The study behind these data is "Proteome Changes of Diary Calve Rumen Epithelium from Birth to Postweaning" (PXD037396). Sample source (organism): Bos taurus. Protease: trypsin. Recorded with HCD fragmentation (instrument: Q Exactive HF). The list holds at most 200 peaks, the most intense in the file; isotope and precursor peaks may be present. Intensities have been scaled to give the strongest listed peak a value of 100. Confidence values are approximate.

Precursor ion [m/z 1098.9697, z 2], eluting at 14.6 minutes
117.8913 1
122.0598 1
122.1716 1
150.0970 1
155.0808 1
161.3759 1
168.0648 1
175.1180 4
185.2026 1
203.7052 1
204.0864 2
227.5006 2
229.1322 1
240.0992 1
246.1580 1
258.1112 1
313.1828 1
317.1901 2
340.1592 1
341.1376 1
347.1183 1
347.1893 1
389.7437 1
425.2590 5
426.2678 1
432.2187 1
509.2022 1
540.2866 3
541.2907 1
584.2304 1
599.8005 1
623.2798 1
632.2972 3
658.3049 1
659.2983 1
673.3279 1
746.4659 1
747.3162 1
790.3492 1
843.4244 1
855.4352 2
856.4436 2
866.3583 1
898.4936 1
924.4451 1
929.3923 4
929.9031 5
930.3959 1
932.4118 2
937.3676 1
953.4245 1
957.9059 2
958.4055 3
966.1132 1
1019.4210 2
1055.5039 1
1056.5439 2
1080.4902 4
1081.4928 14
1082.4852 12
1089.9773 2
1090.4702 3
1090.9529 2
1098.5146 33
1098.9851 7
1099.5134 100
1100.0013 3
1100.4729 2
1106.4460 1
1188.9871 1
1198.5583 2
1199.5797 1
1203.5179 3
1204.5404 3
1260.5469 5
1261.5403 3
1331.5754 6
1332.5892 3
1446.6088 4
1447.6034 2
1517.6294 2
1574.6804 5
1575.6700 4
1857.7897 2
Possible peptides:
- GPQGPGEGADAGPSSGQDAEDAAR	near certain
PTMs: none
Theoretical neutral mass: 2195.9315 Da
Error: -3.0 ppm
Explained intensity: 22%
Species: Bos taurus
Neutral mass: 2195.925 Da
Specificity: one end was not made by the enzyme
Stretches of unproven order: G1-P2, P5-E7, G16-Q17, A19-E20
Annotation: b2 = 155.0808, y1 = 175.1180, y2-NH3 = 229.1322, y2 = 246.1580, y3 = 317.1901, b4 = 340.1592, y4 = 432.2187, b7 = 623.2798, y6 = 632.2972, y7 = 747.3162, b10 = 866.3583, y20 2+ = 929.3923, y9 = 932.4118, y21 2+ = 957.9059, y21 2+ 13C = 958.4055, y10 = 1019.4210, precursor-H2O 2+ = 1089.9773, precursor-H2O 2+ 13C = 1090.4702, y11 = 1106.4460, y12 = 1203.5179, y13 = 1260.5469, y13 13C = 1261.5403, y14 = 1331.5754, y14 13C = 1332.5892, y15 = 1446.6088, y15 13C = 1447.6034, y16 = 1517.6294, y17 = 1574.6804, y20 = 1857.7897